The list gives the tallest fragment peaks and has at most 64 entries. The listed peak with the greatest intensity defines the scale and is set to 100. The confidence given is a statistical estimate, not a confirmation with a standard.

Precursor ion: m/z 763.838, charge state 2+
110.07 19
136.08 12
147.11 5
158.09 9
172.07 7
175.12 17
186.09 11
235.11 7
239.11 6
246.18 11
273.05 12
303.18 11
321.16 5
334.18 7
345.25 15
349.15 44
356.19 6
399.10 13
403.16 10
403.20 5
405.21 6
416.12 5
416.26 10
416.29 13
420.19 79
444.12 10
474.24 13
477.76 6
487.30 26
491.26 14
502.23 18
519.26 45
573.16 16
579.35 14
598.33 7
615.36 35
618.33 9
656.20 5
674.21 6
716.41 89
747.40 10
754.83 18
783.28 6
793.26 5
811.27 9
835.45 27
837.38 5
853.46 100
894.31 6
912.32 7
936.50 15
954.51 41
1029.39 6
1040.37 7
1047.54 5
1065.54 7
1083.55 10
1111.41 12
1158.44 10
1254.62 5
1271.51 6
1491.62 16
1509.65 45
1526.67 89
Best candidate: C[+39.9949]EGNETHTQALQR
P(correct): 0.75
Could also be: none close
Precursor neutral mass: 1525.661 Da
Fragment assignments: 110.07: imm H; 158.09: y1-17; 172.07: int(GN); 175.12: y1; 239.11: int(TH); 273.05: b2; 303.18: y2; 416.12: a4; 416.26: y3; 444.12: b4; 477.76: y8^2; 487.30: y4; 573.16: b5; 598.33: y5-17; 615.36: y5; 656.20: b6-18; 674.21: b6; 716.41: y6; 754.83: p-18^2; 783.28: a7; 793.26: b7-18; 811.27: b7; 835.45: y7-18; 853.46: y7; 894.31: b8-18; 912.32: b8; 936.50: y8-18; 954.51: y8; 1040.37: b9; 1065.54: y9-18; 1083.55: y9; 1111.41: b10; 1254.62: y11; 1526.67: p

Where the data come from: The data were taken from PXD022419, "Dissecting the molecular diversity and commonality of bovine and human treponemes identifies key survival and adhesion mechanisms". Sample conditions: organism: Treponema phagedenis; material: cell pellet. The enzyme used for digestion was trypsin. Instrument used: Q Exactive.